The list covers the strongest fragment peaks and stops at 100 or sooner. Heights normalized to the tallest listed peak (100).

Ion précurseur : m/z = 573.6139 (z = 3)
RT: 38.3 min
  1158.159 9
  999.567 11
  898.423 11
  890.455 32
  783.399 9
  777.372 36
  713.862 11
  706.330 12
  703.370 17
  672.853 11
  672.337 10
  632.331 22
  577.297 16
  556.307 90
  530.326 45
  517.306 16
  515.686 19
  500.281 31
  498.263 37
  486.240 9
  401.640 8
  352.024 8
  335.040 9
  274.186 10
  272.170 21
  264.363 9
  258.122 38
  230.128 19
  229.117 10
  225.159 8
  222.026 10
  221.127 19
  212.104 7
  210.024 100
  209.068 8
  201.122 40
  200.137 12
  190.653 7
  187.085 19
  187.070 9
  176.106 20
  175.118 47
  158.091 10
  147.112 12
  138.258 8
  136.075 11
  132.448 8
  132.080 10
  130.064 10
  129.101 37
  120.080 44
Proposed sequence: DLM[+15.9949]GATDPAKADAGTIR
Confidence: fairly high
Chemical formula: C70H119N21O27S | Theoretical neutral mass: 1717.8305 Da | Matched intensity: 19% | Bonds covered: 6 of 16 | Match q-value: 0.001 | Source protein: Nucleoside diphosphate kinase (ndk, A0A0K2GCA5) | Protein's organism: Nitrospira moscoviensis | Order taken from the database: D1-L2, M3-D7, P8-K10, A13-I16
Interpreted peaks: 175.118 y(1), 517.306 y(5), 632.331 y(6), 703.370 y(7), 500.281 y(10)^2, 229.117 b(2), 158.091 y(1)-17, 201.122 a(2)

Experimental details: The sample was taken from Nitrospira moscoviensis. Sample conditions: run type: fraction series; strain: M-1; genome: NZ_CP011801.1; material: cells; medium: NOB mineral salts medium with nitrite; setting: membrane bioreactor, steady state; extract: soluble protein fraction, high pH reversed-phase fractionated; fraction: high pH fraction 2. Protease for the digest: trypsin. Instrument = Q Exactive.